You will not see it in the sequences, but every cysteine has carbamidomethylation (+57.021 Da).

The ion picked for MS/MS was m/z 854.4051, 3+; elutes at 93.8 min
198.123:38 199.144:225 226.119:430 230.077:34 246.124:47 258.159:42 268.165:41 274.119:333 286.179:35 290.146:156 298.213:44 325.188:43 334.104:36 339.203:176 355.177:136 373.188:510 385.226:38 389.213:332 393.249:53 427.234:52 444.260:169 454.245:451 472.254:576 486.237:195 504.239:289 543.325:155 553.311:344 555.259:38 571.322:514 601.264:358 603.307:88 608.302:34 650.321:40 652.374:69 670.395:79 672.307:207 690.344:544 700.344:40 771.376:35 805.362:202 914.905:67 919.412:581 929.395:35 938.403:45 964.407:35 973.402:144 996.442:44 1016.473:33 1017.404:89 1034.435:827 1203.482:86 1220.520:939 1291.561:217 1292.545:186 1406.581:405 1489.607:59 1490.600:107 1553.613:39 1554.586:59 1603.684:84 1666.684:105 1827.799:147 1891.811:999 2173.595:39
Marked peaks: 290.146 y2 +DR, 389.213 y3 +V, 504.239 y4 +D, 603.307 y5 +V, 690.344 y6 +S, 805.362 y7 +D, 919.412 y8 +N, 1034.435 y9 +D, 1220.520 y10 +W, 1291.561 y11 +A, 1406.581 y12 +D, 1553.613 y13 +M(ox), 1666.684 y14 +L, 1891.811 y16 +PQ, 199.144 b2 +VV, 286.179 b3 +S, 472.254 b4 +W, 571.322 b5 +V, 670.395 b6 +V, 486.237 y4-18, 1017.404 y9-17, 1203.482 y10-17, 268.165 b3-18, 454.245 b4-18, 553.311 b5-18, 652.374 b6-18, 444.260 a4, 543.325 a5, 198.123 PQ-28 internal, 226.119 PQ internal, 230.077 DN internal, 246.124 SW-28 internal, 274.119 SW internal, 325.188 VPQ internal, 334.104 M(ox)DA internal, 339.203 PQL internal, 355.177 VSW-18 internal, 373.188 VSW internal, 385.226 WVV internal, 601.264 PQLM(ox)D internal
Call: VVSWVVPQLM(ox)DAWDNDSVDVDR - high
PTMs: oxidation on M10 | Chemical formula: C112H169N29O38S | Monoisotopic mass: 2560.1904 Da | Error: +1.2 ppm | Intensity explained: 87% | Backbone bonds with an ion: 18 of 21 | From protein: Uncharacterized protein (SMACR_02856, A0A8S8ZPR3) | Taxon: Sordaria macrospora | Precursor neutral mass: 2560.193 Da | Residues whose order the peaks leave open: P7-Q8, D21-R22

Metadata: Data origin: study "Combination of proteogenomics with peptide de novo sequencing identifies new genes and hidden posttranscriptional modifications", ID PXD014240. The sample derives from Sordaria macrospora. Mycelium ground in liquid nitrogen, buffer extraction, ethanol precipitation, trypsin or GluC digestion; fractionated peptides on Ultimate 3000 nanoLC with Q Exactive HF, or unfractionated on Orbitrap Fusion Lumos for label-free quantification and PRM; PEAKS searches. The sample: strain: R19027 (wild type); genotype: wild type; genome: PRJNA391581; material: mycelium; time: 7 days; medium: BMM liquid medium; method: trypsin digestion, pH 8. The protein sample was treated with trypsin for digestion.